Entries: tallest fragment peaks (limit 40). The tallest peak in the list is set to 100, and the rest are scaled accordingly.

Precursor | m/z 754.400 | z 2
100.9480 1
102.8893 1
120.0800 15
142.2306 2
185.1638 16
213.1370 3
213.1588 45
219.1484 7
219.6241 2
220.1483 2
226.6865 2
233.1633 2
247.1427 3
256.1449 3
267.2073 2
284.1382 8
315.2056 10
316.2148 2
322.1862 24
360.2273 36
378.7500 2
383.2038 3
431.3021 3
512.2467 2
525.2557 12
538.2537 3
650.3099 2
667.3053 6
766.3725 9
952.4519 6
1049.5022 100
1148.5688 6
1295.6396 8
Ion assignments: y(2) 322.1862 | y(5) 667.3053 | y(6) 766.3725 | y(7) 952.4519 | y(8) 1049.5022 | y(8)²⁺ 525.2557 | y(9) 1148.5688 | y(10) 1295.6396 | b(2) 213.1588 | b(3) 360.2273 | a(2) 185.1638 | internal-FV-CO 219.1484 | internal-FV 247.1427 | internal-PW-CO 256.1449 | internal-PW 284.1382 | internal-VPW 383.2038 | internal-PWVE 512.2467 | imm(F) 120.0800
Candidate sequences:
  VLFVPWVETDFR (0.99)
Mods: none | Bonds covered: 7 of 11 | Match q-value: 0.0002 | Stretches of unproven order: V1-L2, E8-D10, F11-R12

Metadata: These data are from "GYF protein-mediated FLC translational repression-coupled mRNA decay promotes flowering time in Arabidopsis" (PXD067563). In terms of species, the sample is from Arabidopsis thaliana. The peptides result from digestion with trypsin. Data were collected with HCD fragmentation on Orbitrap Eclipse.